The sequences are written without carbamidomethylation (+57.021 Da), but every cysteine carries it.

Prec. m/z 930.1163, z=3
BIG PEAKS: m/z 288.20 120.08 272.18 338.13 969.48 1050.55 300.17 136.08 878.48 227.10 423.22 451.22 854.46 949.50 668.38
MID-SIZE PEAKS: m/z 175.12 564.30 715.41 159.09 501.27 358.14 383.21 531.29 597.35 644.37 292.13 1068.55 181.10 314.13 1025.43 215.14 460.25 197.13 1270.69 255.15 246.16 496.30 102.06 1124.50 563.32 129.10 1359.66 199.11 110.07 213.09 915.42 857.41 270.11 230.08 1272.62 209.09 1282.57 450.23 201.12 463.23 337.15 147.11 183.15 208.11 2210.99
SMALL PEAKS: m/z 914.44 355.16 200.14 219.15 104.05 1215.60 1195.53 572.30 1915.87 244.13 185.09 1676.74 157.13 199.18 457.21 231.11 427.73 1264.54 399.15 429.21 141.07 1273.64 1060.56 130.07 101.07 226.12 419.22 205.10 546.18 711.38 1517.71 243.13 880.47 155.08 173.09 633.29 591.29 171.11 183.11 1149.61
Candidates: {"NDGNPATHAFVASPEMVTAYAIAGDLR": "high"}
Mods: none
Monoisotopic mass: 2787.3286 Da
Share of listed intensity explained: 36%
Bonds covered: 15 of 26
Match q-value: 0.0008
Precursor neutral mass: 2787.327 Da
Residues the ladder does not order: N1-D2, G3-F10, P14-M16, G24-D25
Assigned peaks: 102.06 [imm E] | 104.05 [imm M] | 110.07 [imm H] | 120.08 [imm F] | 136.08 [imm Y] | 175.12 [y1] | 230.08 [b2] | 288.20 [y2] | 314.13 [internal-SPE] | 358.14 [internal-PEM] | 419.22 [internal-AYAI] | 457.21 [internal-THAF] | 460.25 [y4] | 531.29 [y5] | 633.29 [b13-17^2+] | 644.37 [y6] | 715.41 [y7] | 878.48 [y8] | 949.50 [y9] | 1025.43 [b10] | 1050.55 [y10] | 1124.50 [b11] | 1149.61 [y11] | 1195.53 [b12] | 1264.54 [b13-18] | 1282.57 [b13]

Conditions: Digestion protease: trypsin. The instrument in this experiment was Q Exactive. Charge deconvolution was applied to those fragments whose charge was readable.